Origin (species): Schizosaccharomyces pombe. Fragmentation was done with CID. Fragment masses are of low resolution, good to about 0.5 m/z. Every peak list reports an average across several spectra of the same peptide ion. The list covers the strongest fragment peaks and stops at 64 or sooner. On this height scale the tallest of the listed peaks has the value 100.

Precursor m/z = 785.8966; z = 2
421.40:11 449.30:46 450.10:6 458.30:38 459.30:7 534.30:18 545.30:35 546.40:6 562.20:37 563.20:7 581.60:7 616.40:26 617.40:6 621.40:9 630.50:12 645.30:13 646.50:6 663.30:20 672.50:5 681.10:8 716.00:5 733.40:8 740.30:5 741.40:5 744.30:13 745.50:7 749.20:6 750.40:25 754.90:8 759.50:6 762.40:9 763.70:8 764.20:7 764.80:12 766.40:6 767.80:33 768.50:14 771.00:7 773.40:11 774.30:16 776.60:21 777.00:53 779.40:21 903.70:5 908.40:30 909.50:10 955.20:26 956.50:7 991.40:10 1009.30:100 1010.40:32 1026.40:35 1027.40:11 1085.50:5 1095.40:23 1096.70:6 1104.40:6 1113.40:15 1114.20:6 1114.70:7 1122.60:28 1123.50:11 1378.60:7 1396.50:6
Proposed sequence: Q(-17.03)VTHLTEYASPSVR
Reliability: 0.99
Competing matches: -
Mods: cyclisation to pyroglutamate on Q1 | Elemental formula: C69H107N19O23 | Calculated monoisotopic mass: 1569.7787 Da
Labelled peaks:
458.30	y4
545.30	y5
616.40	y6
779.40	y7
908.40	y8
1009.30	y9
1122.60	y10
630.50	y11++
681.10	y12++
449.30	b4
562.20	b5
663.30	b6
955.20	b8
1026.40	b9
1113.40	b10
1396.50	b13
762.40	y7-NH3
991.40	y9-H2O
1104.40	y10-H2O
621.40	y11-H2O++
645.30	b6-H2O
774.30	b7-H2O
1095.40	b10-H2O
1378.60	b13-H2O
534.30	a5
1085.50	a10
777.00	precursor-H2O++
450.10	b4 isotope
459.30	y4 isotope
546.40	y5 isotope
563.20	b5 isotope
617.40	y6 isotope
909.50	y8 isotope
1010.40	y9 isotope
1027.40	b9 isotope
1123.50	y10 isotope